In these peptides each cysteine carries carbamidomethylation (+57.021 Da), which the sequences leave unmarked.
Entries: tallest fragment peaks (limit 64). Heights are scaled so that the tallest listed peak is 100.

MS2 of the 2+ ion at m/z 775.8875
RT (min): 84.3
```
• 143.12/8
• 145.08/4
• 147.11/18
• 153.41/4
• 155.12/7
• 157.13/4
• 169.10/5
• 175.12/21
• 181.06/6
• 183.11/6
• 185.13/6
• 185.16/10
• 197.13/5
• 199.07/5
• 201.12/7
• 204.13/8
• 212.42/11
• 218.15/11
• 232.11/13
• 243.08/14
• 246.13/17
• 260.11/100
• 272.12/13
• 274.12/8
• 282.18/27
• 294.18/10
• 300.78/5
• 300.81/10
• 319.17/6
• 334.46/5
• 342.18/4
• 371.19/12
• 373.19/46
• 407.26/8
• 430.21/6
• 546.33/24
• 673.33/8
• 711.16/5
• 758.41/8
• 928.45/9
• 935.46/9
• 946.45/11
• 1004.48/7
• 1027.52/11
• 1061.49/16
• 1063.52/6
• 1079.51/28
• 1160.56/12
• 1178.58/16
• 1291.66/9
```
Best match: VCIVGSGNW[Dioxidation]GSAIAK [85%]
Calculated monoisotopic mass: 1549.7559 Da
Explained intensity: 58%
Backbone bonds with an ion: 8 of 14
Protein match: Glycerol-3-phosphate dehydrogenase [NAD(+)], cytoplasmic (Gpd1, O35077)
Location: 6-20
Organism: Rattus norvegicus
Neutral mass: 1549.760 Da
Stretches of unproven order: V1-C2, G5-S6, N8-W9, G10-I13
Marked peaks:
```
• 143.12/8 = n/a
• 145.08/4 = n/a
• 147.11/18 = y1
• 153.41/4 = n/a
• 155.12/7 = n/a
• 157.13/4 = AI-28 internal
• 169.10/5 = n/a
• 175.12/21 = n/a
• 181.06/6 = n/a
• 183.11/6 = n/a
• 185.13/6 = AI internal
• 185.16/10 = n/a
• 197.13/5 = n/a
• 199.07/5 = n/a
• 201.12/7 = y2-17
• 204.13/8 = n/a
• 212.42/11 = n/a
• 218.15/11 = y2
• 232.11/13 = a2
• 243.08/14 = n/a
• 246.13/17 = CI-28 internal
• 260.11/100 = b2
• 272.12/13 = n/a
• 274.12/8 = CI internal
• 282.18/27 = n/a
• 294.18/10 = n/a
• 300.78/5 = n/a
• 300.81/10 = n/a
• 319.17/6 = n/a
• 334.46/5 = n/a
• 342.18/4 = n/a
• 371.19/12 = n/a
• 373.19/46 = b3
• 407.26/8 = n/a
• 430.21/6 = CIVG internal
• 546.33/24 = y6
• 673.33/8 = b7
• 711.16/5 = n/a
• 758.41/8 = n/a
• 928.45/9 = n/a
• 935.46/9 = y9
• 946.45/11 = n/a
• 1004.48/7 = y10-18
• 1027.52/11 = n/a
• 1061.49/16 = y11-18
• 1063.52/6 = n/a
• 1079.51/28 = y11
• 1160.56/12 = y12-18
• 1178.58/16 = y12
• 1291.66/9 = y13
```

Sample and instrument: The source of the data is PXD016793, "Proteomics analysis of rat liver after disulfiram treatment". Sampled organism(s): Rattus norvegicus. The study asks how long-term dietary disulfiram changes the liver proteome in relation to its anti-obesity effects. Male Sprague-Dawley rats were fed standard diet alone or supplemented with a low or high dose of disulfiram for 12 weeks (8 per group). Livers were analysed by label-free proteomics. The sample: strain: Sprague-Dawley; material: liver; treatment: disulfiram; dose: 100 mg/kg body weight; medium: standard diet; time: 12 weeks. Protease for the digest: trypsin. Run on Q Exactive, fragmented with HCD.